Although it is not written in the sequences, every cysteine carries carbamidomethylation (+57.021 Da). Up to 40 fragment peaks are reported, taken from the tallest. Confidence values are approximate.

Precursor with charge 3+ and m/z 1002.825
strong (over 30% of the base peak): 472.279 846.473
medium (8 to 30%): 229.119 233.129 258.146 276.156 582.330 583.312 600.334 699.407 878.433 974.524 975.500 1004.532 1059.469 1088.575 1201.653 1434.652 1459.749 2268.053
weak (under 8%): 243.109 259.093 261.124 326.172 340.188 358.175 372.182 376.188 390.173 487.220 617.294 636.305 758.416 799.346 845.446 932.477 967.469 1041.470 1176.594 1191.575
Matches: {"EVFPYPEISNEELEELNQFVQPVEK": "secure"}
Modified residues: none
Molecular formula: C137H204N30O46
Theoretical neutral mass: 3005.4546 Da
Matched intensity: 75%
Precursor neutral mass: 3005.453 Da
Order taken from the database: E1-V2, P4-Y5, P6-E12, P22-V23, E24-K25
Assigned peaks:
* 229.119 = b2
* 233.129 = int. PY-CO
* 243.109 = int. NQ
* 258.146 = y2-H2O
* 259.093 = int. EE
* 261.124 = int. PY
* 276.156 = y2
* 326.172 = int. PVE
* 340.188 = int. PEI
* 358.175 = b3-H2O
* 376.188 = b3
* 472.279 = y4
* 487.220 = int. PYPE
* 582.330 = y5-H2O
* 583.312 = y5-NH3
* 600.334 = y5
* 636.305 = b5
* 699.407 = y6
* 846.473 = y7
* 974.524 = y8
* 1088.575 = y9
* 1201.653 = y10
* 1434.652 = b12
* 1459.749 = y12

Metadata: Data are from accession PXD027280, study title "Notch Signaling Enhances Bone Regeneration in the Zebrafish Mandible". Taxonomy: Danio rerio. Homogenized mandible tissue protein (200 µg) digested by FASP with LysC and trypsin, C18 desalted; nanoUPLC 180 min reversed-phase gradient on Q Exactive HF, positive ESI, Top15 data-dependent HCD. The sample: material: regenerating mandible tissue. Digested with trypsin. For these measurements the instrument was Q Exactive HF. Fragments with a clear isotope pattern were recalculated as singly charged ions.